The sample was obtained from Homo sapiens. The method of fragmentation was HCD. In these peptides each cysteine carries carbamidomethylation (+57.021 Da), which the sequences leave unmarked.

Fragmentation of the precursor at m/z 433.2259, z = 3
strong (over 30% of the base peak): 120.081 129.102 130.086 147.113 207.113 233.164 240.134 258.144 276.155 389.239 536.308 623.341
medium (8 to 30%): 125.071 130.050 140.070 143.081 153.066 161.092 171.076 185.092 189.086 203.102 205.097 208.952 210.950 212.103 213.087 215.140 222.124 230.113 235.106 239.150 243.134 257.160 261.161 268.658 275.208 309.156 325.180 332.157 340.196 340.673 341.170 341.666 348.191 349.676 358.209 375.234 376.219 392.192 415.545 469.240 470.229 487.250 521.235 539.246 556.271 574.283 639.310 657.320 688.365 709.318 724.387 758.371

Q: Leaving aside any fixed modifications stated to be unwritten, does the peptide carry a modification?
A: The answer is no.

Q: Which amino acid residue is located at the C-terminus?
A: K, that is, lysine.

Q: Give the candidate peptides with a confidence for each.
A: {"KQTESTSFLEK": 0.99}

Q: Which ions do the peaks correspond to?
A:
m/z 147.113: y1+ +K
m/z 276.155: y2+ +E
m/z 389.239: y3+ +L
m/z 536.308: y4+ +F
m/z 268.658: y4++
m/z 623.341: y5+ +S
m/z 724.387: y6+ +T
m/z 257.160: b2+ +KQ
m/z 358.209: b3+ +T
m/z 487.250: b4+ +E
m/z 574.283: b5+ +S
m/z 129.102: y1-H2O+
m/z 130.086: y1-NH3+
m/z 258.144: y2-H2O+
m/z 239.150: b2-H2O+
m/z 240.134: b2-NH3+
m/z 120.081: b2-H2O++
m/z 340.196: b3-H2O+
m/z 469.240: b4-H2O+
m/z 470.229: b4-NH3+
m/z 556.271: b5-H2O+
m/z 657.320: b6-H2O+
m/z 161.092: int ST-CO
m/z 171.076: int ST-H2O
m/z 189.086: int ST
m/z 207.113: int SF-CO
m/z 212.103: int QT-H2O
m/z 215.140: int LE-CO
m/z 230.113: int QT
m/z 233.164: int FL-CO
m/z 235.106: int SF
m/z 243.134: int LE
m/z 261.161: int FL
m/z 348.191: int SFL